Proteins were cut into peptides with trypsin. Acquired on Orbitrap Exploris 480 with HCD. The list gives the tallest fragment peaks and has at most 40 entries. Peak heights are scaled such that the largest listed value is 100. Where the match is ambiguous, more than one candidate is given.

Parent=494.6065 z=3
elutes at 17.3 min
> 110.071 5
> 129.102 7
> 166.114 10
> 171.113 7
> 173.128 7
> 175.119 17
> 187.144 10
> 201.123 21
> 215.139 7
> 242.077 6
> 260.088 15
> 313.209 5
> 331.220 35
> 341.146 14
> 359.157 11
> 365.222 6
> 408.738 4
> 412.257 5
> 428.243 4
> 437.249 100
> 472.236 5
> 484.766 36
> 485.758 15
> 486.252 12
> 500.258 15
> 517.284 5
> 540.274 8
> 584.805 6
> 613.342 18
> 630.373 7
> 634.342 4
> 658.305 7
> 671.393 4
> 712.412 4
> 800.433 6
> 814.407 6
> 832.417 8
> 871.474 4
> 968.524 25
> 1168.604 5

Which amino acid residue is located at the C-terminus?
K = lysine.

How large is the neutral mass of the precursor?
Using (m/z − 1.00728) × 3, the mass is 1480.798 Da.

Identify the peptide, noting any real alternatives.
ITVAEPAEMKPAPK 99%

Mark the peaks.
129.10 = y1-H2O, 187.14 = a2, 215.14 = b2, 412.26 = y4, 484.77 = y9^2+, 584.81 = y11^2+, 634.34 = y12^2+, 671.39 = y6, 800.43 = y7, 871.47 = y8, 968.52 = y9, 1168.60 = y11

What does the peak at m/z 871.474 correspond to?
The ion y8 gives the peak at m/z 871.474; it corresponds to the last 8 residues (AEMKPAPK), charge 1+.